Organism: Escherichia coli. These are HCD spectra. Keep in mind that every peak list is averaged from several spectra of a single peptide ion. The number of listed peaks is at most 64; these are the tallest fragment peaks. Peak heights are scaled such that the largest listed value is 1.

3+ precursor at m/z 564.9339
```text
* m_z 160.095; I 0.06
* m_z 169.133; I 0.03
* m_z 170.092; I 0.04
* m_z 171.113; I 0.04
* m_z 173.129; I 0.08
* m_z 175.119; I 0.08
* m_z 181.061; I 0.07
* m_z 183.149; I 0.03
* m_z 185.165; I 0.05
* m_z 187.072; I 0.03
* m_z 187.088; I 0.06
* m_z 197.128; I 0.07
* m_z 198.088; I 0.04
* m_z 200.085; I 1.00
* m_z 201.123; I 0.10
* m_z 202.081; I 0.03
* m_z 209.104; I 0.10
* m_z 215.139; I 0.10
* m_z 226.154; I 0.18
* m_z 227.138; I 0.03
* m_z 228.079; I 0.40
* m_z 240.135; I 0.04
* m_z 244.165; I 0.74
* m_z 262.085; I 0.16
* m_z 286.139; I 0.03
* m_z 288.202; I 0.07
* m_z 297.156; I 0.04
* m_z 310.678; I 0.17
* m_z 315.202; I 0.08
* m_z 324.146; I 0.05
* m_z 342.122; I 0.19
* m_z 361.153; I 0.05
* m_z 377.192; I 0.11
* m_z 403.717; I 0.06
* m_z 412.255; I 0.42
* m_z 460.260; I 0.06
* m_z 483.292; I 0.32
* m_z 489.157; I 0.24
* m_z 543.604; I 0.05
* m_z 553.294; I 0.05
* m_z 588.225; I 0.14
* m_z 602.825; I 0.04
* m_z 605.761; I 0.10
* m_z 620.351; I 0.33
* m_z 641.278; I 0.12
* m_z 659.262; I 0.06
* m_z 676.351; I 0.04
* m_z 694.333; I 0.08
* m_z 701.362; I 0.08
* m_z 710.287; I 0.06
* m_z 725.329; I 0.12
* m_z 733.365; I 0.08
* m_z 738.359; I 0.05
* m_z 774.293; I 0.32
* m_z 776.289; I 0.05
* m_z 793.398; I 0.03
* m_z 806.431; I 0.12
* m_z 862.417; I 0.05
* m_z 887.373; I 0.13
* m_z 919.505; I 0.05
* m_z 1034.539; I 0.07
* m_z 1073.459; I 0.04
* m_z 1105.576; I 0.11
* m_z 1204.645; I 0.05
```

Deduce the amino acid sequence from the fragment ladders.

Precursor record: m/z 564.9339 | charge 3+ | neutral mass 1691.780 Da.

y ions, from the C-terminus, starting at water plus a proton (19.018):
y2 244.165: +225.147 = possibly K + P (order not shown)
y3 315.202: +71.037 = A
y4 412.255: +97.053 = P
y5 483.292: +71.037 = A
y6 620.351: +137.059 = H
y7 806.431: +186.080 = W
y8 919.505: +113.074 = L/I
y9 1034.539: +115.034 = D
y10 1105.576: +71.037 = A
y11 1204.645: +99.069 = V
From the end of the y ladder to the whole peptide (MH+): 488.14 = residues left unassigned

The b ions, taken from the N-terminus, build up from a proton (1.007):
b ion 588.225: +587.218 = residues left unassigned
b ion 659.262: +71.037 = A
b ion 774.293: +115.031 = D
b ion 887.373: +113.080 = L/I
b ion 1073.459: +186.086 = W

These singly charged ions give only part of the sequence: <gap 488.14>VADLWHAPA<gap 225.147>. L is written for L/I.

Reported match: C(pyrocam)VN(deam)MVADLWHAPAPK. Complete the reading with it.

- C(pyrocam)VN(deam)M: calculated 488.140, observed 488.14
- PK: calculated 225.148, observed 225.147
Whole peptide: calculated 1691.780 Da, measured 1691.780.

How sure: firm
Fragment annotation:
244.165: y2
412.255: y4
620.351: y6
483.292: y5
774.293: b7
226.154: y2-H2O
310.678: y6 2+
588.225: b5
887.373: b8
806.431: y7
725.329: b13 2+
641.278: b11 2+
1105.576: y10
377.192: internal HAPA
209.104: internal HA
605.761: b10 2+
315.202: y3
1034.539: y9
659.262: b6
403.717: y7 2+
460.260: y8 2+
553.294: y10 2+
324.146: internal WH
1204.645: y11
919.505: y8
240.135: internal APA
1073.459: b9
602.825: y11 2+
171.113: internal VA
286.139: internal VAD
187.072: internal AD
227.138: y2-NH3